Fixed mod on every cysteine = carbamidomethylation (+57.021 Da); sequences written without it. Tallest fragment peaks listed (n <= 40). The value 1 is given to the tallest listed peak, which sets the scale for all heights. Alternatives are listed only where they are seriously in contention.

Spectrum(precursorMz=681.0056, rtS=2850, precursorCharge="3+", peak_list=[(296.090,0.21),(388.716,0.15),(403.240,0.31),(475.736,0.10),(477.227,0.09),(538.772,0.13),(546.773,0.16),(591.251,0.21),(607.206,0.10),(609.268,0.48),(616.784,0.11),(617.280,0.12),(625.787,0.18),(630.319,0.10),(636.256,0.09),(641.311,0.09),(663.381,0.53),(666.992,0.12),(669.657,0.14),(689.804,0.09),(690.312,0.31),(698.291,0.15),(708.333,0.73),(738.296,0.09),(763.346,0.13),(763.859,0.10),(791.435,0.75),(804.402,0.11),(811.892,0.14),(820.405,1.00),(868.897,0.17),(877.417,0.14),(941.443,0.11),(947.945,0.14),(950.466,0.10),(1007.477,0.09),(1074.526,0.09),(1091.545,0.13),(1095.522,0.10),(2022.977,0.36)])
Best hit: EHNIDVLEGNEQFINAAK, probability 90%
Modified residues: none
Molecular formula: C88H137N25O31
Theoretical neutral mass: 2039.9912 Da
Mass error: +1.8 ppm
Cleavages seen: 8 of 17
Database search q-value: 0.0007
Species: Sus scrofa
Precursor neutral mass: 2039.995 Da
Residues whose order the peaks leave open: E1-D5, L7-E8, N10-E11, I14-A17
Interpreted peaks: 475.736 = b8++, 591.251 = b5-H2O+, 609.268 = b5+, 616.784 = b11-H2O++, 617.280 = b11-NH3++, 625.787 = b11++, 663.381 = y6+, 689.804 = b12++, 690.312 = b6-H2O+, 708.333 = b6+, 763.346 = b13++, 791.435 = y7+, 804.402 = b7-NH3+, 947.945 = b17++, 950.466 = b8+, 1007.477 = b9+, 1074.526 = y10-NH3+, 1091.545 = y10+

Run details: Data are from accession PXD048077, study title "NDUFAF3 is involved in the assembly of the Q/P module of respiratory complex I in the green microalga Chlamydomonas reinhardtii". The sample was sourced from Chlamydomonas reinhardtii. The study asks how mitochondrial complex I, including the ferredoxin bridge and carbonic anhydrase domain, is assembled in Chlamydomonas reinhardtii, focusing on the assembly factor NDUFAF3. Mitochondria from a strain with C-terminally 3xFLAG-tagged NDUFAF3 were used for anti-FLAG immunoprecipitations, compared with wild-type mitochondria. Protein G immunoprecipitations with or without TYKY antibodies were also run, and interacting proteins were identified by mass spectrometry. Conditions of this sample: material: purified mitochondria; extract: immunoprecipitation eluate. The enzyme used for digestion was trypsin. Run on Q Exactive.